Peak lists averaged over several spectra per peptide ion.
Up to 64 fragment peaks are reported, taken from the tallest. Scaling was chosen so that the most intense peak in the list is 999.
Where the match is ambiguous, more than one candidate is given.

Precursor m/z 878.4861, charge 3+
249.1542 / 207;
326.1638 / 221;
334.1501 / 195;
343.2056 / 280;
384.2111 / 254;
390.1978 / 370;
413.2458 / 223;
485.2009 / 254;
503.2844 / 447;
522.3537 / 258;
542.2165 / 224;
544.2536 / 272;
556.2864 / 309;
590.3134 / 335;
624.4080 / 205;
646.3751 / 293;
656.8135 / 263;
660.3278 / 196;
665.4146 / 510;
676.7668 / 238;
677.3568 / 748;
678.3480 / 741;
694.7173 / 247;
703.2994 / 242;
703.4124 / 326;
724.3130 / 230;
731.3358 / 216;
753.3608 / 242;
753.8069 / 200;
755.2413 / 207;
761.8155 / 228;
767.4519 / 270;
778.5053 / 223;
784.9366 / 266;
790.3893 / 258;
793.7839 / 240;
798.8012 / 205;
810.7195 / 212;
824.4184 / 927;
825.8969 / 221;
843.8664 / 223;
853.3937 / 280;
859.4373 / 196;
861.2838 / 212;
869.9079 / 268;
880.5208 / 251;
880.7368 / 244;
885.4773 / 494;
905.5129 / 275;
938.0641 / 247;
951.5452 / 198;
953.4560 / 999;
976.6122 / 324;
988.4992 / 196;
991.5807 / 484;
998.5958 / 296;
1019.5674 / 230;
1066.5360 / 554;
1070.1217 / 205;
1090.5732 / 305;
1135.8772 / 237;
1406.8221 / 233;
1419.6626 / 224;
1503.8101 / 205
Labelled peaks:
953.4560,y(8)
824.4184,y(7)
677.3568,y(6)
1066.5360,y(9)
665.4146,b(6)
503.2844,y(4)
390.1978,y(3)
590.3134,y(5)
976.6122,b(9)
869.9079,y(15)-H2O++
522.3537,internal PILVV
778.5053,b(7)
326.1638,internal DLP
660.3278,y(6)-NH3
Peptide call: ILDLPILVVLDEAYIEFSSLQSR [highly likely, 90%]
Elemental formula: C122H197N27O37
Matched intensity: 33%
Bond coverage: 10 of 22

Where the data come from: The biological material was derived from Zea mays. Fragmentation = CID.